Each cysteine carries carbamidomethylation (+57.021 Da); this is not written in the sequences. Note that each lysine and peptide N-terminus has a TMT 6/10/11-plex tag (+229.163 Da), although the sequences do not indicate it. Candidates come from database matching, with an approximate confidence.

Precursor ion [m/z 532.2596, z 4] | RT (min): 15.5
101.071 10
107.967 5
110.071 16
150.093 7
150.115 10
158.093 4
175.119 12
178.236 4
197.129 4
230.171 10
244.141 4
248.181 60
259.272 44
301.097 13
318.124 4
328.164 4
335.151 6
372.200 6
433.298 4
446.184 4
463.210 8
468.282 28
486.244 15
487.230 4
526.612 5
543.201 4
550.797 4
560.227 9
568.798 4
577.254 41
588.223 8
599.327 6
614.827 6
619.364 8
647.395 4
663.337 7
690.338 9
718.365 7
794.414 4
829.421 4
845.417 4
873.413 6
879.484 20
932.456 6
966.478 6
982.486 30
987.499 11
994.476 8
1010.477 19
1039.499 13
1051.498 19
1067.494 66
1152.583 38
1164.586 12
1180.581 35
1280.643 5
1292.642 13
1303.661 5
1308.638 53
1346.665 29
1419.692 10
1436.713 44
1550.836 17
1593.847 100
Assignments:
mz,ion
1067.49,b7
1308.64,b9
577.25,y4
1152.58,a8
1180.58,b8
1010.48,b6
110.07,immonium H
1039.50,a7
175.12,y1
101.07,immonium Q
230.17,whole tag
560.23,y4-NH3
690.34,y5
463.21,y3
335.15,y2
873.41,b5
1280.64,a9
158.09,y1-NH3
446.18,y3-NH3
845.42,a5
318.12,y2-NH3
Best candidate: M[+31.9898]HNTQHGLQQLNQCR [probable]
PTMs: dioxidation on M1; Molecular formula: C82[13C]4H141N30[15N]O28S2; Calculated mass: 2125.0108 Da; Precursor error: -0.7 ppm; Explained intensity: 38%; Bond coverage: 10 of 14; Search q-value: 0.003; Source protein: Uncharacterized protein YxeD (yxeD, P54943); Precursor neutral mass: 2125.009 Da; Order taken from the database: M1-Q5

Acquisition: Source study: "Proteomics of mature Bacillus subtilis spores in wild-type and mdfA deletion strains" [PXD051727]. The sample was taken from Bacillus subtilis PY79. Recorded for this sample: strain: PY79; material: mature spores; extract: high pH reversed-phase peptide fraction; fraction: 6. Enzyme used for proteolysis: trypsin. Run on Orbitrap Fusion.